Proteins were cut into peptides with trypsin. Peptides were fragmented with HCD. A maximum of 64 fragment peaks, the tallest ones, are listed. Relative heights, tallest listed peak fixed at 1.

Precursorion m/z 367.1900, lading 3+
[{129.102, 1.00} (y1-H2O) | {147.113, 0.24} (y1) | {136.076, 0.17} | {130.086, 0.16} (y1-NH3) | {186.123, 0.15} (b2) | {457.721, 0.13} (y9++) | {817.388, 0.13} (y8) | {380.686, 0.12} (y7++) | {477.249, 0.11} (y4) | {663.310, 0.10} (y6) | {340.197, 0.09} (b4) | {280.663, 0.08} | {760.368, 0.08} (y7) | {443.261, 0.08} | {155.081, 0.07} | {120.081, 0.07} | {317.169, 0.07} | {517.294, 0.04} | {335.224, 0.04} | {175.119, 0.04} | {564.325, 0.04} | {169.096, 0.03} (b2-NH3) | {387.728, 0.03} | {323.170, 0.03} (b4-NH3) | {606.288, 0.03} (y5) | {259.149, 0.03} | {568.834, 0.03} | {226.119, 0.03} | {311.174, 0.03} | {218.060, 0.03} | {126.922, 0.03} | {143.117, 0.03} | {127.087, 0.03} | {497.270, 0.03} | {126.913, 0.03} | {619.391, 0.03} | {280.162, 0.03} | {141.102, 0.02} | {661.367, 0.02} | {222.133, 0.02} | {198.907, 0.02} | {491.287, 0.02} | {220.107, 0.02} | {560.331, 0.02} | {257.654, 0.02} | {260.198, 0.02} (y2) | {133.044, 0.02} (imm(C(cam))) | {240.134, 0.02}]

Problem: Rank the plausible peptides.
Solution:
1. GKPGPGEC(+57.02)GIK 0.99

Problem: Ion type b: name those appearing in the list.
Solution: b2 and b4.

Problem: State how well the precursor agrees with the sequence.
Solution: The expected m/z is 367.1903, making the error -0.9 ppm.